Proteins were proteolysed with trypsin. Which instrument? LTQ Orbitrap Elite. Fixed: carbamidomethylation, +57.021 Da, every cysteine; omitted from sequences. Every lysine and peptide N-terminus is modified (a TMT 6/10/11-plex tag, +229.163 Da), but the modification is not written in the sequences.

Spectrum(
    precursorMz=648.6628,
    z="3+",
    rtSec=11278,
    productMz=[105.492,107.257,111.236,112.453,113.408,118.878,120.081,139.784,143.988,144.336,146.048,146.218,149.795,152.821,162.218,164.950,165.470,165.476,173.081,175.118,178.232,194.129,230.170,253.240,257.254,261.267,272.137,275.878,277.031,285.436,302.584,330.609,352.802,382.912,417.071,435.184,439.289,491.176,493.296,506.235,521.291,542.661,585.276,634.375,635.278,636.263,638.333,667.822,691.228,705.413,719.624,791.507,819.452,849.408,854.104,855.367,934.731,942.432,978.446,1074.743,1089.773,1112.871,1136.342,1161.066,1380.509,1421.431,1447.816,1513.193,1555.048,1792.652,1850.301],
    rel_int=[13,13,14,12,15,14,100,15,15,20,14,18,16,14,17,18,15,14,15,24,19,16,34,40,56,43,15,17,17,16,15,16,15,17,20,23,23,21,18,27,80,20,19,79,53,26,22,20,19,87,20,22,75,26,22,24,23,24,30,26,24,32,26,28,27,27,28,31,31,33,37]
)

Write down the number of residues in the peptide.
The peptide has 15 residues.

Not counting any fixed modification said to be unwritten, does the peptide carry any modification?
No modifications to list.

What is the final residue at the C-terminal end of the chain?
R = arginine.

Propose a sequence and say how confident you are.
GAYLANFETLEEAMR (0.99)

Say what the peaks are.
y1: 175.118
y4: 506.235
y5: 635.278
y7: 849.408
y8: 978.446
b3: 521.291
b4: 634.375
b5: 705.413
b6: 819.452
a3: 493.296
F immonium: 120.081
whole tag: 230.170

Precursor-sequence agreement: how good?
Theoretical m/z 648.6627; mass error +0.2 ppm.